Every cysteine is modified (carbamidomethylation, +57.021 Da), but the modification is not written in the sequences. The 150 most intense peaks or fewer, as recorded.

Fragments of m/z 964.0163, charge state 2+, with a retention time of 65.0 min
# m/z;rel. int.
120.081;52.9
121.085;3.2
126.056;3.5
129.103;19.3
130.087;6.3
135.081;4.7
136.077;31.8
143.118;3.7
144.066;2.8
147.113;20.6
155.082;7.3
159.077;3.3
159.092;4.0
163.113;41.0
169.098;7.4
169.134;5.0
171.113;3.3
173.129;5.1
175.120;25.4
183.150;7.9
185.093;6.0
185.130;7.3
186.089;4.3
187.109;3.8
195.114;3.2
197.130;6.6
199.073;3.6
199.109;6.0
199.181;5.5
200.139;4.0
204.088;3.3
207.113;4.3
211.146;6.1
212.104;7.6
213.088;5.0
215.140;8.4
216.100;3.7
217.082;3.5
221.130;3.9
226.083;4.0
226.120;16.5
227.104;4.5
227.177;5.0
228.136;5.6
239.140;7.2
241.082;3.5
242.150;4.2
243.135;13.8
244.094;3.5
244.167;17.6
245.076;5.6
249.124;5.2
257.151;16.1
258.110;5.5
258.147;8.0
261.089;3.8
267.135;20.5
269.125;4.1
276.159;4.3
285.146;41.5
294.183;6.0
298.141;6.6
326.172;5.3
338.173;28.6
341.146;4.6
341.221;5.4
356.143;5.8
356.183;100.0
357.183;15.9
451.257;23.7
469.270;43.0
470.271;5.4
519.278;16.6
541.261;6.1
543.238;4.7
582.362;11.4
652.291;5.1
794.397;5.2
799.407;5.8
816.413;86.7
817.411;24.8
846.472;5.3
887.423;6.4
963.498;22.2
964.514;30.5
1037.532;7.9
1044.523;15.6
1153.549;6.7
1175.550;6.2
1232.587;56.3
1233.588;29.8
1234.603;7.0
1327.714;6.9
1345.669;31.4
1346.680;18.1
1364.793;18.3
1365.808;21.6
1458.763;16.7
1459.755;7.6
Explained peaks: 147.11 (y1 +K), 276.16 (y2 +E), 519.28 (y4 +KD), 816.41 (y7 +PAE), 1044.52 (y9 +LD), 1232.59 (y11 +GM), 1345.67 (y12 +L), 1458.76 (y13 +L), 285.15 (b2 +[+42.0106]-EL), 356.18 (b3 +A), 469.27 (b4 +I), 129.10 (y1-H2O), 130.09 (y1-NH3), 258.15 (y2-H2O), 267.14 (b2-H2O), 338.17 (b3-H2O), 451.26 (b4-H2O), 144.07 (a1), 257.15 (a2), 143.12 (internal-LG-CO), 169.10 (internal-PA), 171.11 (internal-LG), 185.09 (internal-DP-CO), 185.13 (internal-LA), 199.18 (internal-IL-CO), 213.09 (internal-DP), 217.08 (internal-DE-CO), 227.18 (internal-IL), 245.08 (internal-DE), 298.14 (internal-PAE), 326.17 (internal-LDP), 541.26 (internal-PAEKD), 357.18 (b3 iso1), 470.27 (b4 iso1), 817.41 (y7 iso1), 1233.59 (y11 iso1), 1346.68 (y12 iso1), 1459.76 (y13 iso1)
Best match: [+42.0106]-ELAILLGMLDPAEKDEK
Confidence: fairly confident, 85%
Molecular formula: C85H143N19O29S
Explained intensity: 57%
Backbone bonds with an ion: 10 of 16
Taxon: Homo sapiens

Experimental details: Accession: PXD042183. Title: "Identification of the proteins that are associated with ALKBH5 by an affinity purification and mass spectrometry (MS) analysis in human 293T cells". Organism(s): Homo sapiens. Nuclear extracts of HA-ALKBH5 293T cells immunoprecipitated with anti-HA antibody and protein A/G beads, run briefly into SDS gel, single gel slice excised, digested, analysed on Q Exactive. The peptides result from digestion with trypsin. Measured on Q Exactive (HCD).